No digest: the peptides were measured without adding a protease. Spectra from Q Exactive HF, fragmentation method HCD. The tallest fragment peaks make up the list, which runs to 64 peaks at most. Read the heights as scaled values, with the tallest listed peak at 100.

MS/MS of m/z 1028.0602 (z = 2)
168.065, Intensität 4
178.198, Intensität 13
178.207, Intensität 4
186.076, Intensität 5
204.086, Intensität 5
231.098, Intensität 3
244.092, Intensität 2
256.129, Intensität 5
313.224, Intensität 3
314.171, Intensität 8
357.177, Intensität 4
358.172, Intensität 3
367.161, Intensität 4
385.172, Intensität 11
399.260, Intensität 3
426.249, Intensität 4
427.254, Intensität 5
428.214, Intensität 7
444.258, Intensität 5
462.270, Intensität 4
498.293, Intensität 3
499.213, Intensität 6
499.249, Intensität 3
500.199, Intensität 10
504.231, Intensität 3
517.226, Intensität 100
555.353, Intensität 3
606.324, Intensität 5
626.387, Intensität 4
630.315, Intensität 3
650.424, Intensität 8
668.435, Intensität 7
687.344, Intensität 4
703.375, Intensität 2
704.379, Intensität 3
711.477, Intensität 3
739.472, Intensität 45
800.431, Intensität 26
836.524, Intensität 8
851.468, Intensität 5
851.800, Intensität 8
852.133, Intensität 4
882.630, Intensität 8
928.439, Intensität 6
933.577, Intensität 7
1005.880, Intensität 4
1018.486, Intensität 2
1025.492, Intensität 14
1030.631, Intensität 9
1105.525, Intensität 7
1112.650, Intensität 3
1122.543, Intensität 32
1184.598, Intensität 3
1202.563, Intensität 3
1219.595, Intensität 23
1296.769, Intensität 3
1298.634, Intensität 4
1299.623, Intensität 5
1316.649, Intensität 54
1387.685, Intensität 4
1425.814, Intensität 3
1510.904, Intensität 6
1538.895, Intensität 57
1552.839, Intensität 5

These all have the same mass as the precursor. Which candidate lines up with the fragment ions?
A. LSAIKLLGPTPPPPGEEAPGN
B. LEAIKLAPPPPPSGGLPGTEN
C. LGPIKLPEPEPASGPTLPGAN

B (LEAIKLAPPPPPSGGLPGTEN).

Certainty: 99%
Fragment annotation: 517.226 y_5, 630.315 y_6, 928.439 y_10, 1025.492 y_11, 1122.543 y_12, 1219.595 y_13, 1316.649 y_14, 1387.685 y_15, 314.171 b_3, 427.254 b_4, 555.353 b_5, 668.435 b_6, 739.472 b_7, 836.524 b_8, 933.577 b_9, 1030.631 b_10, 1425.814 b_15, 1538.895 b_16, 244.092 y_2-18, 499.213 y_5-18, 500.199 y_5-17, 1105.525 y_12-17, 1202.563 y_13-17, 1298.634 y_14-18, 1299.623 y_14-17, 650.424 b_6-18, 399.260 a_4, 711.477 a_7, 1510.904 a_16, 231.098 internal TE, 256.129 internal PGT, 313.224 internal AIK, 385.172 internal PGTE